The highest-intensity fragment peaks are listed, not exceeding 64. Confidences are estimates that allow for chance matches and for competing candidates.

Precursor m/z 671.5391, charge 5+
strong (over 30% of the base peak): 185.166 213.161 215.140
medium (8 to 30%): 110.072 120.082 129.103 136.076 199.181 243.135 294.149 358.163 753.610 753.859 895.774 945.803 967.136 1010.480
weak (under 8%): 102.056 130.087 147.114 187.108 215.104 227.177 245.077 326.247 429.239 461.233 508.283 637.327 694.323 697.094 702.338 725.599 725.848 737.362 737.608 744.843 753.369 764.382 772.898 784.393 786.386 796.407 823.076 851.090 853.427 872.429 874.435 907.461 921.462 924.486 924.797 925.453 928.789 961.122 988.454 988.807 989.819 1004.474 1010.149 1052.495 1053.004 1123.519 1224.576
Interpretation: VILEDVAM(ox)LHIKPDQFTYTSDHFETIM(ox)K, 99%
Mods: oxidation on M8 and oxidation on M27
Elemental formula: C151H233N35O47S2
Calculated mass: 3352.6360 Da
Protein match: Bifunctional glutamate/proline--tRNA ligase (EPRS1, P07814)
Residues: 251-278
Neutral mass: 3352.659 Da
Order not shown by the fragments: V1-I2, A7-M8, L9-I11, P13-F16, S20-D21, T25-I26
What each peak is: 102.056 imm(E), 110.072 imm(H), 120.082 imm(F), 129.103 y1-H2O, 130.087 y1-NH3, 136.076 imm(Y), 147.114 y1, 185.166 a2, 187.108 int DV-CO, 199.181 int IL-CO, 213.161 b2, 215.104 int DV, 215.140 int TI, 227.177 int IL, 243.135 int LE, 245.077 int ED, 294.149 y2, 326.247 b3, 358.163 int LED, 461.233 y7++, 508.283 y4, 637.327 y5, 694.323 y11++, 744.843 y12++, 784.393 y6, 823.076 y20+++, 895.774 y22+++, 921.462 y7, 924.486 b16-H2O++, 928.789 y23+++, 967.136 y24+++, 988.454 y16++, 1010.149 y25+++, 1010.480 y25+++ M+1, 1052.495 y17++, 1053.004 y17++ M+1, 1123.519 y9, 1224.576 y10

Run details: The biological material was derived from Homo sapiens. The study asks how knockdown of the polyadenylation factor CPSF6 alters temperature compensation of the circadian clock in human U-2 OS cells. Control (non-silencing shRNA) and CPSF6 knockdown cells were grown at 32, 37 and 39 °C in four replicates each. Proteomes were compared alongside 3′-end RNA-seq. Recorded for this sample: strain: U-2 OS; material: cells. Proteins were subjected to digestion with trypsin. Mass spectrometer Q Exactive HF, fragmentation HCD.